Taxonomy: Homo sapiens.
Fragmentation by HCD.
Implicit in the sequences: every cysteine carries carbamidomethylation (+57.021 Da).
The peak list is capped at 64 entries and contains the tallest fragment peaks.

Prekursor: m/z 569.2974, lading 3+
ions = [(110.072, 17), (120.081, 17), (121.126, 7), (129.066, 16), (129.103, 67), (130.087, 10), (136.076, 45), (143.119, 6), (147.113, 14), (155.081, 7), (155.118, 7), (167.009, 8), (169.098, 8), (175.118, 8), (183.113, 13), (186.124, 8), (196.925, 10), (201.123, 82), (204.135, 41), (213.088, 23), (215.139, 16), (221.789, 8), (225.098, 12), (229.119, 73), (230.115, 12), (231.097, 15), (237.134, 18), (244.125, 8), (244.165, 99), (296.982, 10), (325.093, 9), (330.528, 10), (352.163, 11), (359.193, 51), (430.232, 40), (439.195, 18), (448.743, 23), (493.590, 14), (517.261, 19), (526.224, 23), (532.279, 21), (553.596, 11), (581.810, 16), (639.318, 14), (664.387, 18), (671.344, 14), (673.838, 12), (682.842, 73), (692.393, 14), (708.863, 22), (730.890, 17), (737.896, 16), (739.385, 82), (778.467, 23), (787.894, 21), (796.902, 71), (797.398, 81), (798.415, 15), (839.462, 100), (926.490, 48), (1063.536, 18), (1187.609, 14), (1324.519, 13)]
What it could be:
* LDLSDVHSPPKSPEGK	confident
Modified residues: none; Calculated mass: 1704.8683 Da; Precursor mass error: +1.2 ppm; Explained intensity: 60%; Backbone bonds with an ion: 12 of 15; Neutral mass: 1704.870 Da
Ion assignments:
| m/z | ion |
|---|---|
| 110.072 | immonium H |
| 129.103 | y(1)-H2O+ |
| 130.087 | y(1)-NH3+ |
| 147.113 | y(1)+ |
| 186.124 | y(2)-H2O+ |
| 201.123 | a(2)+ |
| 204.135 | y(2)+ |
| 225.098 | internal HS |
| 229.119 | b(2)+ |
| 237.134 | internal VH |
| 352.163 | internal DVH |
| 430.232 | y(4)+ |
| 439.195 | internal SDVH |
| 517.261 | y(5)+ |
| 532.279 | y(10)++ |
| 581.810 | y(11)++ |
| 639.318 | y(12)++ |
| 673.838 | y(13)-H2O++ |
| 682.842 | y(13)++ |
| 739.385 | y(14)++ |
| 787.894 | y(15)-H2O++ |
| 796.902 | y(15)++ |
| 797.398 | y(15)++ iso1 |
| 839.462 | y(8)+ |
| 926.490 | y(9)+ |
| 1063.536 | y(10)+ |